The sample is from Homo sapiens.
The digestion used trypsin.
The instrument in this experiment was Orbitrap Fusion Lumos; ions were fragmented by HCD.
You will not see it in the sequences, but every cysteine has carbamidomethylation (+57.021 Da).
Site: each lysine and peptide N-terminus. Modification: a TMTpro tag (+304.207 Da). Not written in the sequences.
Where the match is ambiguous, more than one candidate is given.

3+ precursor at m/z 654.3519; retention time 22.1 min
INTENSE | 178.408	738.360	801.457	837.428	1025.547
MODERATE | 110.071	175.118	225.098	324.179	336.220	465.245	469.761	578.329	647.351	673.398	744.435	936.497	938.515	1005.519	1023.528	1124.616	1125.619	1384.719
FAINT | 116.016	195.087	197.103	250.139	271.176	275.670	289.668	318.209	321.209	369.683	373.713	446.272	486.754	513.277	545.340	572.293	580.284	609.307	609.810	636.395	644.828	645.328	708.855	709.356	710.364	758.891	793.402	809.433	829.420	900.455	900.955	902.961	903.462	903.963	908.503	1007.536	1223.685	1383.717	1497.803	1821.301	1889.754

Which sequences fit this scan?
{"CICVVSHGAQVSALR": "99%"}

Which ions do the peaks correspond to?
110.071	H immonium
175.118	y1
195.087	internal HG
197.103	internal SH-CO
225.098	internal SH
271.176	y2-NH3
446.272	y4
465.245	b1
469.761	y9 2+
513.277	y10 2+
545.340	y5
578.329	b2
609.307	b8 2+
609.810	b8 2+ M+1
644.828	b9 2+
645.328	b9 2+ M+1
673.398	y6
708.855	b10 2+
709.356	b10 2+ M+1
710.364	a3
738.360	b3
744.435	y7
801.457	y8
809.433	a4
837.428	b4
908.503	a5
936.497	b5
938.515	y9
1005.519	b6-H2O
1007.536	y10-H2O
1023.528	b6
1025.547	y10
1124.616	y11
1125.619	y11 M+1
1223.685	y12
1383.717	y13
1384.719	y13 M+1

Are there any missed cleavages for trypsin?
No missed sites.

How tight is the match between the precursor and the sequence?
theoretical_mz=654.3509; error=+1.6 ppm.